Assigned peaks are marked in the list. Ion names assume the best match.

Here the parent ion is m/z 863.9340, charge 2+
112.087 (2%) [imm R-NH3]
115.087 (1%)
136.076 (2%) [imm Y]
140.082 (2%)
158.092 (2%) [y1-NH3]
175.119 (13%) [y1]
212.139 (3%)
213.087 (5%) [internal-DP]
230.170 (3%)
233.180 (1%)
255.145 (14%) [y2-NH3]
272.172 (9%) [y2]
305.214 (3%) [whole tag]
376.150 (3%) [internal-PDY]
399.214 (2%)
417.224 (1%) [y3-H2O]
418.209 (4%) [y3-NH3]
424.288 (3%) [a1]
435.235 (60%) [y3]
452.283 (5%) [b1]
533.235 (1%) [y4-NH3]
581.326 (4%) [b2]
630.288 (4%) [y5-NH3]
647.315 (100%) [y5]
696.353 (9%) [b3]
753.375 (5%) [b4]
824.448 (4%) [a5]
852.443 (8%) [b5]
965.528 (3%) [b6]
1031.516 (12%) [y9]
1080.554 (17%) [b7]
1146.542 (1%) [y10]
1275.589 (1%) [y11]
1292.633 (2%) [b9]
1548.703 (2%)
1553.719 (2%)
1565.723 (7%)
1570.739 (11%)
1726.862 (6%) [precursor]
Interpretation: (+304.21)-FEDGVLDPDYPR - 99%
Mods: a TMTpro tag on the N-terminus | Elemental formula: C72[13C]7H116N16[15N]2O25 | Calculated mass: 1725.8535 Da | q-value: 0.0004 | Protein: Vitronectin (VTN, P04004) | Organism: Homo sapiens | Residues the ladder does not order: P8-D9

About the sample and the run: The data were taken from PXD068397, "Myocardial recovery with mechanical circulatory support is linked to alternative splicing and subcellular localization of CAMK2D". The analysed material came from Homo sapiens. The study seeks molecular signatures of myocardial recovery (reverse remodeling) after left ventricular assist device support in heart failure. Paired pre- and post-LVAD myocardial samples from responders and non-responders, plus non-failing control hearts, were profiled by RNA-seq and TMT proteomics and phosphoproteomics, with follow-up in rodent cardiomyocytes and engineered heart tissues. Enzymatic digestion was performed using trypsin. The data come from Q Exactive HF-X. Fragment m/z values are singly charged equivalents where a charge could be assigned, and as recorded otherwise.